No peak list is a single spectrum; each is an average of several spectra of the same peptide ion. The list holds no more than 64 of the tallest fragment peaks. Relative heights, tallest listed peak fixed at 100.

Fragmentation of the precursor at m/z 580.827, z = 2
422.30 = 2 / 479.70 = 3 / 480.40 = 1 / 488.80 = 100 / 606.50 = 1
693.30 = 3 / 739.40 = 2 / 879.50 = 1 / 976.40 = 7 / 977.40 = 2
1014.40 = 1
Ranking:
- ALPWSALFQK (high)
Mods: none | Chemical formula: C57H85N13O13 | Calculated mass: 1159.6390 Da | Intensity explained: 96% | Backbone bonds with an ion: 3 of 9 | Order not shown by the fragments: A1-L2, P3-W4, S5-L7, F8-K10
Peak labels: 422.30 (y3) | 479.70 (y8-H2O++) | 488.80 (y8++) | 693.30 (y6) | 739.40 (b7) | 976.40 (y8) | 977.40 (y8 iso1)

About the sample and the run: The sample comes from Schizosaccharomyces pombe. How were the ions fragmented? By CID. Expect fragment mass errors of up to 0.5 m/z.